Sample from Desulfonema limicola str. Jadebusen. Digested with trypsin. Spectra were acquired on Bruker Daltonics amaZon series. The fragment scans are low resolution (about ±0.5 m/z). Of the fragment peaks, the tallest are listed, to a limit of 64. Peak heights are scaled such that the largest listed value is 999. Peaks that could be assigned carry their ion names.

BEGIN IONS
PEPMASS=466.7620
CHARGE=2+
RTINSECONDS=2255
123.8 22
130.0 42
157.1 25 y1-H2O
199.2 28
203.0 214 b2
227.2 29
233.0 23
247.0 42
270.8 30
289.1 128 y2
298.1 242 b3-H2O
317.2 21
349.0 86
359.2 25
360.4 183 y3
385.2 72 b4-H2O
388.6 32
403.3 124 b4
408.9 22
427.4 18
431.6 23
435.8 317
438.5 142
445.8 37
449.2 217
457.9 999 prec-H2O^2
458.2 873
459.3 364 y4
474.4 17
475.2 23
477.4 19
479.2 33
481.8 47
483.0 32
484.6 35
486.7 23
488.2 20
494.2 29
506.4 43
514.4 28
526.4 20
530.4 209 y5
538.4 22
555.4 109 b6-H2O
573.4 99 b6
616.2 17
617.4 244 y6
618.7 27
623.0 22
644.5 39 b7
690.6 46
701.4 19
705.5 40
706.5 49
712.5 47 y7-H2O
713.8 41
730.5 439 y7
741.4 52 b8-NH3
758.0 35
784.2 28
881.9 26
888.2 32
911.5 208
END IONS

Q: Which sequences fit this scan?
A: TTLSAVANR - confident

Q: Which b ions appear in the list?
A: b2, b4, b6 and b7.

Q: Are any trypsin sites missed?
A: No missed sites.

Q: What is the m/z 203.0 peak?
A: The signal at m/z 203.0 is annotated b2: the first 2 residues (TT), charge 1+.